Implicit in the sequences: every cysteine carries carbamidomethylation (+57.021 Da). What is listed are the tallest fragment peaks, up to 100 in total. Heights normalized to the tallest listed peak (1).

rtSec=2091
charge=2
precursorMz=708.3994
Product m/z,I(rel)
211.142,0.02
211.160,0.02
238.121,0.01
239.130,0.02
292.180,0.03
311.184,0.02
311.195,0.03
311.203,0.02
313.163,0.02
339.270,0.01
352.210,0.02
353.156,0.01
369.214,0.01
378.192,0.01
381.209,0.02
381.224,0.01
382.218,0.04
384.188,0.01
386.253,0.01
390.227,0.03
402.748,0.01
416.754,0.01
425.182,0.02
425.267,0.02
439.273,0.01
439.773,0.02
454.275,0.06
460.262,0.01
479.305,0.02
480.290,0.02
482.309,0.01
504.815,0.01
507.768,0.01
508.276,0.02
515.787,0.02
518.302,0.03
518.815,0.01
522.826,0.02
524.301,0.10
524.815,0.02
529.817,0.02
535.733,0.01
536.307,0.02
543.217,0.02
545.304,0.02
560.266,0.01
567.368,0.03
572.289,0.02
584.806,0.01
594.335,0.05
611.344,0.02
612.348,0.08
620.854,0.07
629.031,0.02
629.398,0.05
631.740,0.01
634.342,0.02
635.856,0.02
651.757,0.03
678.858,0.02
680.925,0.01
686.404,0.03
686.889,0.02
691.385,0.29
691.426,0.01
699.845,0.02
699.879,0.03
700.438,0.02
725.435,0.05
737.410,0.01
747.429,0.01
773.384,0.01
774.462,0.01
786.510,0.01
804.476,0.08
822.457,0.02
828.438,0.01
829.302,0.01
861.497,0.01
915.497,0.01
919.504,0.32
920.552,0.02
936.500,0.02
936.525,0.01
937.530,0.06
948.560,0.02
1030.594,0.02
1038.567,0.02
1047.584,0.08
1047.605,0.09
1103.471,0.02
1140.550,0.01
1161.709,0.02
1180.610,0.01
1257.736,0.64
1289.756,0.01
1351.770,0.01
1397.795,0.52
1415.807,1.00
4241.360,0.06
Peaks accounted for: {"y3 +AYK": 381.21, "y4 +V": 480.29, "y5 +N": 594.34, "y6 +P": 691.39, "y7 +I": 804.48, "y8 +D": 919.50, "y8²⁺": 460.26, "y9 +K": 1047.58, "y9²⁺": 524.30, "y11 +PL": 1257.74, "b4": 369.21, "b6 +KD": 612.35, "b7 +I": 725.44, "b8 +P": 822.46, "b9 +N": 936.53, "b10²⁺ +V": 518.30, "y9-NH3²⁺": 515.79, "y11-NH3²⁺": 620.85, "b3-H2O": 238.12, "b5-H2O": 479.31, "b11-NH3²⁺": 545.30, "precursor-NH3²⁺": 699.88, "precursor": 1415.81, "internal-PLKD": 454.28}
Proposed peptide: GTPLKDIPNVAYK, confident, 99%
PTMs: none | Calculated mass: 1414.7820 Da | Observed mass: 1414.784 Da | Residues whose order the peaks leave open: G1-T2, P3-L4, A11-K13

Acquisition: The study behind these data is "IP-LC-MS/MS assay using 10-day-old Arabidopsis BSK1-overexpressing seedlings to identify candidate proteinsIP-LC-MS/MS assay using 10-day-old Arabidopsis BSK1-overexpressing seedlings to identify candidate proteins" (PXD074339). Derived from Arabidopsis thaliana. Sample details: material: seedlings; time: 10 days; extract: anti-GFP immunoprecipitation. The proteins had been digested by trypsin. Mass spectrometer timsTOF Pro, fragmentation CID.